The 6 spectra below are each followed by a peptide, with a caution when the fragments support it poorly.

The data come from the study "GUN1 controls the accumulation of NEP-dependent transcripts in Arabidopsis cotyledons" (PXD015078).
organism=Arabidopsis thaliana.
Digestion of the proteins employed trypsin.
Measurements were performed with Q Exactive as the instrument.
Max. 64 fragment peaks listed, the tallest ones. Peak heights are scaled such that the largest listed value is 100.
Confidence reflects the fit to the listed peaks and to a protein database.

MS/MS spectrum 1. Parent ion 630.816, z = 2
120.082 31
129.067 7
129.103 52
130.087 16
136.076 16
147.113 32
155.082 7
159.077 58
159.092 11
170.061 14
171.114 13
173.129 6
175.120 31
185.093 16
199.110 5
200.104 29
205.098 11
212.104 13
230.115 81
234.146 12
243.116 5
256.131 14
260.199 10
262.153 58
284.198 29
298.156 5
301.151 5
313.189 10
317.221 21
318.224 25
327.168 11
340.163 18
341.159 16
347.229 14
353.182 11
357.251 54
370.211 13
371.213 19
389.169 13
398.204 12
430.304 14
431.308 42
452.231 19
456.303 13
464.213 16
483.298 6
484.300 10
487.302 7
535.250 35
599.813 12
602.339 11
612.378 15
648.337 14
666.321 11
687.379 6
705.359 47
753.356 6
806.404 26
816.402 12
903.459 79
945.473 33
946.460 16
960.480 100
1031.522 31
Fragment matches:
175.120,y1
262.153,y2
464.213,y4
535.250,y5
648.337,y6
705.359,y7
353.182,y7++
806.404,y8
903.459,y9
452.231,y9++
960.480,y10
1031.522,y11
159.077,b2
230.115,b3
301.151,b4
212.104,b3-H2O
340.163,b5-H2O
129.067,int. GA
155.082,int. GP
171.114,int. GL
199.110,int. PT
200.104,int. GAA
256.131,int. GPT
327.168,int. AGPT
Assignment: TGAAGPTGLASDSR - very high
Modified residues: none; Bonds covered: 11 of 13; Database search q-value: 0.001

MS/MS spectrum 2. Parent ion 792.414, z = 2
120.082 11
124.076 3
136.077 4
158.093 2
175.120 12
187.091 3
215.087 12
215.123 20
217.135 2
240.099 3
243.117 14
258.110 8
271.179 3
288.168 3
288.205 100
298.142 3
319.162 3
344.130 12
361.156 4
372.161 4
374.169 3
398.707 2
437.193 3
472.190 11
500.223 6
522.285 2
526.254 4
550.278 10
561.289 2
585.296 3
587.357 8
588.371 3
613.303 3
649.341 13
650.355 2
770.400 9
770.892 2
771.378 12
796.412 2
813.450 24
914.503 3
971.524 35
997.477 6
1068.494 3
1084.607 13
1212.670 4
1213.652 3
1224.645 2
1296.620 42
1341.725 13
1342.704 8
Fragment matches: none made
Assignment: not identified

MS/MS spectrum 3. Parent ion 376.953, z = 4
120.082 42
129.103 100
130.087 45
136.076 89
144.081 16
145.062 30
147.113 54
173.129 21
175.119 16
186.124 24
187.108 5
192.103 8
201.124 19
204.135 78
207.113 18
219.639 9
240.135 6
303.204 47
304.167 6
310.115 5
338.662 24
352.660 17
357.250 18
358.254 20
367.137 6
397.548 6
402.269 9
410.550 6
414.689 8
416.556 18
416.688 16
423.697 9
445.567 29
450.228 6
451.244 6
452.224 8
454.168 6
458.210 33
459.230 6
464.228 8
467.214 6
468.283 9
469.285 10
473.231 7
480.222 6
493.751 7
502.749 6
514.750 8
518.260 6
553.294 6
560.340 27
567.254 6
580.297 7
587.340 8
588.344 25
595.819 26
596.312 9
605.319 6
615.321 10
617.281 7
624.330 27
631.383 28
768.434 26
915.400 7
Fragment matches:
147.113,y1
204.135,y2
303.204,y3
402.269,y4
560.340,y6
631.383,y7
768.434,y8
595.819,y11++
397.548,y11+++
624.330,y12++
416.556,y12+++
201.124,b2
473.231,b9++
129.103,y1-H2O
130.087,y1-NH3
186.124,y2-H2O
187.108,y2-NH3
615.321,y12-H2O++
240.135,b3-H2O
464.228,b9-H2O++
173.129,a2
367.137,int. GDH(cam)
480.222,int. GDH(cam)I
Assignment: LSGGDH(cam)IHAGTVVGK - very low or LSGGDHIH(cam)AGTVVGK - very low or (cam)-LSGGDHIHAGTVVGK - very low
The site of the modification is ambiguous.

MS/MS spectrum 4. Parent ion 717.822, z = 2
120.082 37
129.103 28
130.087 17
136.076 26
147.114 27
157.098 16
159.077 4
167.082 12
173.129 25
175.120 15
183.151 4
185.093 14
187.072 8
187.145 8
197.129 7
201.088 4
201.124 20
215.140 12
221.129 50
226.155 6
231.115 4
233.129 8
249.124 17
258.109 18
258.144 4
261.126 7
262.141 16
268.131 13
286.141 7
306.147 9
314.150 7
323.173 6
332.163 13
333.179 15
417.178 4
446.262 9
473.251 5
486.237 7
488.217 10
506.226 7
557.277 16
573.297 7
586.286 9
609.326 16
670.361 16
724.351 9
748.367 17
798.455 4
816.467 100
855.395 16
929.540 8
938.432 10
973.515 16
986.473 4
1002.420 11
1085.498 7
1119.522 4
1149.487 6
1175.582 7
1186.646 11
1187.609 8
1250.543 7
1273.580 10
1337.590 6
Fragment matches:
147.114,y1
262.141,y2
333.179,y3
446.262,y4
609.326,y5
724.351,y6
855.395,y7
1002.420,y8
1149.487,y9
1250.543,y10
1337.590,y11
185.093,b2
286.141,b3
129.103,y1-H2O
130.087,y1-NH3
938.432,y8-CH4SO
1085.498,y9-CH4SO
1273.580,y11-CH4SO
167.082,b2-H2O
268.131,b3-H2O
157.098,a2
258.144,a3
120.082,F immonium
136.076,Y immonium
Assignment: PSTFM(ox)MDYLADK - high
Modified residues: oxidation on M5; Bonds covered: 11 of 11; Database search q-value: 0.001

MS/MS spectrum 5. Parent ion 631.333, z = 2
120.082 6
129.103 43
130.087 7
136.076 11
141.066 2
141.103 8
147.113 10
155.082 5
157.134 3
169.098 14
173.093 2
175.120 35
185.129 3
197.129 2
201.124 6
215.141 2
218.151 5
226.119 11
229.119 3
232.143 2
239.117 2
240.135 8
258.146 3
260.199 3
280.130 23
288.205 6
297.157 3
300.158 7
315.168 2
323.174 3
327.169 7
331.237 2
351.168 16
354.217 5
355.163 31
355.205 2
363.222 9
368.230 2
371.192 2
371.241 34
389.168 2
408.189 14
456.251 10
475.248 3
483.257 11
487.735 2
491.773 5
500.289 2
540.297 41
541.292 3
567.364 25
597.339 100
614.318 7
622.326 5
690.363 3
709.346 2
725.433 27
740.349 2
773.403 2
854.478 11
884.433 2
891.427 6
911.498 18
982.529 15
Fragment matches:
175.120,y1
371.241,y3
500.289,y4
597.339,y5
725.433,y6
363.222,y6++
854.478,y7
911.498,y8
456.251,y8++
982.529,y9
491.773,y9++
540.297,y10++
280.130,b3
351.168,b4
408.189,b5
891.427,b9
354.217,y3-NH3
483.257,y4-NH3
155.082,a2
323.174,a4
622.326,precursor-H2O++
141.103,int. AP-CO
169.098,int. AP
197.129,int. PV
226.119,int. PAG
240.135,int. APA
258.146,int. EK
297.157,int. APAG
315.168,int. GEK
355.163,int. PAGE
Assignment: (pyro)-EAPAGEKPEPVR - moderate

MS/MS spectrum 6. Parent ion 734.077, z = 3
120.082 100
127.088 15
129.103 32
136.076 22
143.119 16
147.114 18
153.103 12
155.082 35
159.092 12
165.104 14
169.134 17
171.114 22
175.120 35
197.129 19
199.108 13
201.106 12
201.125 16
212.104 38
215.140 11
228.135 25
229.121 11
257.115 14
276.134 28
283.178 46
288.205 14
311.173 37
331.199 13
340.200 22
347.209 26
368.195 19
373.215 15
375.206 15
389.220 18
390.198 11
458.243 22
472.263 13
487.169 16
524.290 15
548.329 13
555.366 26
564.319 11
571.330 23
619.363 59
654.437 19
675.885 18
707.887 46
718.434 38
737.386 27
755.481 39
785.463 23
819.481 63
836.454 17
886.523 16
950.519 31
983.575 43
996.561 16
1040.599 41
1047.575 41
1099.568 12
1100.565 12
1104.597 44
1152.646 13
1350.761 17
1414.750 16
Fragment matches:
175.120,y1
288.205,y2
548.329,y4
619.363,y5
718.434,y6
819.481,y7
950.519,y8
1047.575,y9
524.290,y9++
1104.597,y10
1414.750,y14
707.887,y14++
171.114,b2
228.135,b3
375.206,b4
785.463,b8
996.561,b11
1152.646,b13
555.366,y5-CH4SO
654.437,y6-CH4SO
755.481,y7-CH4SO
886.523,y8-CH4SO
983.575,y9-CH4SO
1040.599,y10-CH4SO
1350.761,y14-CH4SO
675.885,y14-CH4SO++
153.103,b2-H2O
571.330,b6-H2O
143.119,a2
347.209,a4
127.088,int. PG-CO
155.082,int. PG
169.134,int. PV-CO
197.129,int. PV
199.108,int. TP
201.125,int. TV
212.104,int. PGG
215.140,int. IT
276.134,int. AGF
311.173,int. VPGG
368.195,int. PGGVG
389.220,int. AGFI
120.082,F immonium
Assignment: VAGFITPVPGGVGPMTVAM(ox)LLR via the M+1 peak - very high
Modified residues: oxidation on M19; Bonds covered: 14 of 21; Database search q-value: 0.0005